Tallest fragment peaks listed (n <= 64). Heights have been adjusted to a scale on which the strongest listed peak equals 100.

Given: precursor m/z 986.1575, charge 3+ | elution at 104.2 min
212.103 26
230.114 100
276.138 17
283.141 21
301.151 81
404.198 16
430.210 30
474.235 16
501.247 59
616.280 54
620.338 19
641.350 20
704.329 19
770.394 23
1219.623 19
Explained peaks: b3 at 230.114, b4 at 301.151, b6-H2O at 501.247, b7-NH3 at 616.280, b5-H2O at 430.210, b3-H2O at 212.103, y5 at 770.394, b4-H2O at 283.141, y4 at 641.350, b8 at 704.329, y24²⁺ at 1219.623
Match: TAGAFANAQTAESAGAAIAAAALADEYRFR, 0.60
Observed mass: 2955.451 Da

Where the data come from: Taxon: Microbacterium sp. The study examines the proteome of Microbacterium sp. HG3 exposed to 10 µM uranyl nitrate compared with unexposed control cultures. Samples were taken 30 min, 4 h and 24 h after exposure, and spectra were searched against a protein database derived from the strain's complete genome. Experimental condition: strain: HG3. Proteolytic enzyme: trypsin. Run on Q Exactive HF.